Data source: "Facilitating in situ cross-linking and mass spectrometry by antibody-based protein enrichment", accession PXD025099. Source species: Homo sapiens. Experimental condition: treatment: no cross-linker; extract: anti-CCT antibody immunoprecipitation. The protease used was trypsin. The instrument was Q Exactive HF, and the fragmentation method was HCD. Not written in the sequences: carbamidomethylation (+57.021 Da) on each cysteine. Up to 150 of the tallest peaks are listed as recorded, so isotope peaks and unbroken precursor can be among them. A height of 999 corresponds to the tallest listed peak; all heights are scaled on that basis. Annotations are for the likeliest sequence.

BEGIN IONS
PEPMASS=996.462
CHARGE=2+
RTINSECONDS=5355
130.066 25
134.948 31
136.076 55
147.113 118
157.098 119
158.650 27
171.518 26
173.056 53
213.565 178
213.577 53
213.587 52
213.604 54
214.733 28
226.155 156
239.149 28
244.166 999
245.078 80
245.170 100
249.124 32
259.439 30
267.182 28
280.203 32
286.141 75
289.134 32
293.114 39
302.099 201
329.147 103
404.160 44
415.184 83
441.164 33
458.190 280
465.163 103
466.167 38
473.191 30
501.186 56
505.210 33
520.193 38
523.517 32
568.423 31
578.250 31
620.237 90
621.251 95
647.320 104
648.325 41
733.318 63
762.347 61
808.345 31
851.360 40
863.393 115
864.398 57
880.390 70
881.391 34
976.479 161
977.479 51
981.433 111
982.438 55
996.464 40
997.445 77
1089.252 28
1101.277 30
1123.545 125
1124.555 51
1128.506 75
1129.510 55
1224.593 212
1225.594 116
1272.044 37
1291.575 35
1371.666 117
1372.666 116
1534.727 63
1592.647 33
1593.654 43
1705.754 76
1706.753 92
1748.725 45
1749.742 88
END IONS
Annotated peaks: imm. Y 136.076 | y1 147.113 | b1 157.098 | int(GD) 173.056 | y2-H2O 226.155 | y2 244.166 | int(DE) 245.078 | y2 isotope 245.170 | int(FT) 249.124 | int(CK) 289.134 | int(EY) 293.114 | int(GDE) 302.099 | b3 329.147 | int(DCK) 404.160 | b4 458.190 | int(GDEY) 465.163 | int(GDEY) isotope 466.167 | int(TDCK) 505.210 | b5 621.251 | y5 647.320 | y5 isotope 648.325 | y6 762.347 | b7-H2O 851.360 | y7 863.393 | y7 isotope 864.398 | y8 976.479 | y8 isotope 977.479 | parent++ 996.464 | y9 1123.545 | y9 isotope 1124.555 | y10 1224.593 | y10 isotope 1225.594 | y11 1371.666 | y11 isotope 1372.666 | y12 1534.727
Possible peptides:
* [+43.0058]-IGDEYFTFITDCKDPK - very likely
Modified residues: carbamylation on the N-terminus; Chemical formula: C89H130N20O30S; Calculated mass: 1990.8982 Da; Cleavages seen: 12 of 15; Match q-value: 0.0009; Protein: T-complex protein 1 subunit gamma (CCT3, P49368); Position in protein: 355-370; Observed mass: 1990.909 Da; Stretches of unproven order: G2-D3, C12-D14